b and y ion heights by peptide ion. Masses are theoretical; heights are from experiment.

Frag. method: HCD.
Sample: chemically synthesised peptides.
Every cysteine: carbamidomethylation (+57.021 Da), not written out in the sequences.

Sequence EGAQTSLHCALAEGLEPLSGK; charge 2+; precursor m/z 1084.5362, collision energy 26
147.113=1 y1
187.071=1 b2
204.134=9 y2
258.108=2 b3
291.166=20 y3
386.167=3 b4
404.250=3 y4
487.215=2 b5
501.303=100 y5
574.247=2 b6
630.346=16 y6
687.331=5 b7
713.325=6 b14(2+)
741.375=5 y14(2+)
743.430=2 y7
800.451=23 y8
824.390=16 b8
834.388=6 b16(2+)
841.433=5 y16(2+)
882.915=3 b17(2+)
891.956=12 y17(2+)
929.494=14 y9
939.457=2 b18(2+)
955.986=4 y18(2+)
982.973=3 b19(2+)
984.420=12 b9
991.504=10 y19(2+)
1000.531=21 y10
1020.015=12 y20(2+)
1055.458=12 b10
1113.615=9 y11
1168.542=21 b11
1184.652=12 y12
1239.579=13 b12
1344.683=21 y13
1368.621=18 b13
1425.643=5 b14
1481.742=30 y14
1538.727=13 b15
1594.826=7 y15
1667.769=61 b16
1681.858=7 y16
1782.906=4 y17
1877.906=7 b18
1964.938=2 b19

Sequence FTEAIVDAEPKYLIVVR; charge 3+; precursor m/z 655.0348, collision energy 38
175.119=34 y1
249.123=14 b2
274.187=3 y2
373.256=4 y3
378.166=3 b3
486.340=9 y4
494.321=16 y8(2+)
594.361=5 y10(2+)
599.424=13 y5
651.874=5 y11(2+)
701.409=14 y12(2+)
762.487=29 y6
890.582=5 y7
987.635=100 y8
1116.678=11 y9
1187.715=16 y10
1302.742=29 y11
1401.810=14 y12

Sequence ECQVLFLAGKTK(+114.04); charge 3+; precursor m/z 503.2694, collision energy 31
261.156=30 y1
290.081=5 b2
309.682=6 y5(2+)
362.203=19 y2
366.224=3 y6(2+)
418.139=11 b3
490.298=16 y3
517.208=27 b4
547.320=63 y4
618.357=100 y5
630.292=34 b5
731.441=34 y6
777.360=29 b6
878.509=11 y7
890.444=6 b7

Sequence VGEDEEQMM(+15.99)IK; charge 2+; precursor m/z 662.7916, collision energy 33
147.113=70 y1
157.097=100 b2
260.197=42 y2
286.140=30 b3
398.191=1 y6(2+)
401.167=28 b4
407.232=41 y3
520.225=6 y8(2+)
530.209=7 b5
538.273=65 y4
584.747=1 y9(2+)
613.257=5 y10(2+)
659.252=3 b6
666.331=54 y5
787.310=4 b7
795.374=72 y6
918.351=2 b8
924.417=44 y7
1039.443=76 y8
1065.386=2 b9
1168.486=19 y9
1178.470=1 b10
1225.508=86 y10

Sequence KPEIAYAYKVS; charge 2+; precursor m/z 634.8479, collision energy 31
205.118=14 y2
226.155=18 b2
333.213=15 y3
355.198=6 b3
468.282=11 b4
496.277=6 y4
532.792=14 b9(2+)
539.319=7 b5
567.314=4 y5
570.800=8 y10(2+)
582.327=87 b10(2+)
702.382=12 b6
730.377=4 y6
773.419=39 b7
801.414=7 y7
914.498=6 y8
936.483=100 b8
1043.541=4 y9
1064.578=19 b9
1140.594=11 y10

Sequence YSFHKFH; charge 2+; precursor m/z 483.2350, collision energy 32
156.077=100 y1
251.103=25 b2
284.653=57 y4(2+)
303.145=47 y2
358.187=46 y5(2+)
401.703=70 y6(2+)
431.240=51 y3
535.230=9 b4
568.299=53 y4
663.325=12 b5
715.367=26 y5
802.399=32 y6
810.393=11 b6